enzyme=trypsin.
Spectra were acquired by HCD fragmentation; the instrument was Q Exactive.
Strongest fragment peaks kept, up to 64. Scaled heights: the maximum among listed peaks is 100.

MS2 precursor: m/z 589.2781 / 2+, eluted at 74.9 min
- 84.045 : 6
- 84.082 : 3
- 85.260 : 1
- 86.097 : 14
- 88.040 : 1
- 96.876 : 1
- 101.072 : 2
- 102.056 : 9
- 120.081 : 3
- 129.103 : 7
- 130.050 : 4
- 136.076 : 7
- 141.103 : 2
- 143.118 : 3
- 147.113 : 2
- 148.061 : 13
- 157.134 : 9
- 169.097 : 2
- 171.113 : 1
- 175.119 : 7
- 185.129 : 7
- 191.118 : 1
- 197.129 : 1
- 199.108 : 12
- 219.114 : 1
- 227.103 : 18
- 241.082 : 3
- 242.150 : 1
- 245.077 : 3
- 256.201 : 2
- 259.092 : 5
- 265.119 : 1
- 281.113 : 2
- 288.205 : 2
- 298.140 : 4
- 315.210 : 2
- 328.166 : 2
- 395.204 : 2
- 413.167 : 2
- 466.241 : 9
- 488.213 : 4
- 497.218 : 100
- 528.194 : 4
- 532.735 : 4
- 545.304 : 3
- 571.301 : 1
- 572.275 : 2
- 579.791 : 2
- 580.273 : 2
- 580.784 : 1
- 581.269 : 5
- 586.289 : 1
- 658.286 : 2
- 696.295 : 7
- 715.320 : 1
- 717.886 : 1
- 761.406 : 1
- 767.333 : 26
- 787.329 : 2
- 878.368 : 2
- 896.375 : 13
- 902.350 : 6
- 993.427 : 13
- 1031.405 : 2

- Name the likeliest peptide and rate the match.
  LAPEADDAGYR
Chance of being right: 0.99

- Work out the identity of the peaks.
  84.045 is imm. E-18 | 86.097 is imm. L/I | 88.040 is imm. D | 102.056 is imm. E | 136.076 is imm. Y | 141.103 is AP-28 internal | 157.134 is a(2) | 169.097 is AP internal | 175.119 is y(1) | 185.129 is b(2) | 199.108 is PE-28 internal | 227.103 is PE internal | 298.140 is APE internal | 395.204 is y(3) | 413.167 is PEAD internal | 466.241 is y(4) | 488.213 is y(9)-18^2 | 497.218 is y(9)^2 | 528.194 is PEADD internal | 532.735 is y(10)^2 | 580.273 is p-18^2 | 581.269 is y(5) | 696.295 is y(6) | 767.333 is y(7) | 878.368 is y(8)-18 | 896.375 is y(8) | 993.427 is y(9)

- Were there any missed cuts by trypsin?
  No missed sites.

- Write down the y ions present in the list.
  y1, y3, y4, y5, y6, y7, y8, y9 and y10.

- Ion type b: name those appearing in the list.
  b2.